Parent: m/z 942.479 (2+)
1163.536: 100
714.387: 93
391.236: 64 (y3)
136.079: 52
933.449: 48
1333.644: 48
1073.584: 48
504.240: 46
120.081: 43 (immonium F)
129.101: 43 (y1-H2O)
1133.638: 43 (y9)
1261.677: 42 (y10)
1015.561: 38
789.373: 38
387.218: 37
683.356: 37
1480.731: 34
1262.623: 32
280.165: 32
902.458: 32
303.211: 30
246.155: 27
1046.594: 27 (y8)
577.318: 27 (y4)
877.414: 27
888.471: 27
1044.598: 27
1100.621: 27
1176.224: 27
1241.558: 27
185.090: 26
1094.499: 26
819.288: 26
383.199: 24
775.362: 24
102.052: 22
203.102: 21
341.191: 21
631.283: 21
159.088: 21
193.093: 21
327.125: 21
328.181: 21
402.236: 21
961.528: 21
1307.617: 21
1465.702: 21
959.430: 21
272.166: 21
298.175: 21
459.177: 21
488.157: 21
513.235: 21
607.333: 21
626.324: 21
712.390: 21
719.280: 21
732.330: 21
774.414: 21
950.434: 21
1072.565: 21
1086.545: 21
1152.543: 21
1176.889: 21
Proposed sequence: FSDSSVQSDIKLWPFK
Certainty: highly likely, 90%
Molecular formula: C88H130N20O26 | Explained intensity: 15% | Bonds covered: 5 of 15 | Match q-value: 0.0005 | Species: Cucumis melo | Precursor neutral mass: 1882.943 Da | Order taken from the database: F1-V6, D9-L12, P14-K16

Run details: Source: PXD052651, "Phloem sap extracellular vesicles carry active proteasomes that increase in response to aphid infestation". Origin (species): Cucumis melo var. momordica. The sample: material: phloem sap extracellular vesicles. The protease used was trypsin. Run on TripleTOF 5600.